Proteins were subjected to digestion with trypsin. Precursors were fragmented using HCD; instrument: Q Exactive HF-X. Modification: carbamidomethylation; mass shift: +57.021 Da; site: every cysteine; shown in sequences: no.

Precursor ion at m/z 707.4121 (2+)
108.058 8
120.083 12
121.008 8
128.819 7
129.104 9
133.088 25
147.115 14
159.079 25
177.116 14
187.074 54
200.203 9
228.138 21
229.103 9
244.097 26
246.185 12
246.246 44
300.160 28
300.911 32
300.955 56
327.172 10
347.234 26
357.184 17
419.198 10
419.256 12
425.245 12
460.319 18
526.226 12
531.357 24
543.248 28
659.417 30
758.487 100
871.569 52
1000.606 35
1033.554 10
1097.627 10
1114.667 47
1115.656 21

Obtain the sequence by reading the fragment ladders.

Neutral mass 1412.810 Da (precursor m/z 707.4121, 2+).

Beginning at water plus a proton (19.018), read the y ions from the C-terminus:
y1 147.115: +128.097 = K
y2 246.185: +99.070 = V
y3 347.234: +101.049 = T
y4 460.319: +113.085 = L/I
y5 531.357: +71.038 = A
y6 659.417: +128.060 = Q
y7 758.487: +99.070 = V
y8 871.569: +113.082 = L/I
y10 1114.667: +243.098 = a gap that may be D + Q, or E + N, or G + W (this step gives no order)
Step from the last y ion to MH+: 299.15 = a gap that may be L/I + W (this step gives no order)

b series, N-terminal residue first, counted from a proton (1.007):
b? 187.074: +186.067 = a gap that may be W, or A + D, or E + G (this step gives no order)
b? 300.160: +113.086 = L/I
b? 543.248: +243.088 = a gap that may be D + Q, or E + N, or G + W (this step gives no order)

These steps get as far as (186.067 Da)L(243.088 Da)LVQALTVK, leaving the gaps open. Each L may be isoleucine.

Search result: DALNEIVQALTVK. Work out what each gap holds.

186.067 Da is DA, whose residues add up to 186.064.
243.088 Da is NE, whose residues add up to 243.086.
Calculated mass 1412.787 Da; observed 1412.810 Da.

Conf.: very strong, 99%
Fragment assignments: 129.10 y1-H2O, 147.12 y1, 159.08 a2, 187.07 b2, 228.14 LN internal, 244.10 NE internal, 246.19 y2, 300.16 b3, 347.23 y3, 357.18 LNE internal, 460.32 y4, 526.23 b5-NH3, 531.36 y5, 543.25 b5, 659.42 y6, 758.49 y7, 871.57 y8, 1097.63 y10-NH3, 1114.67 y10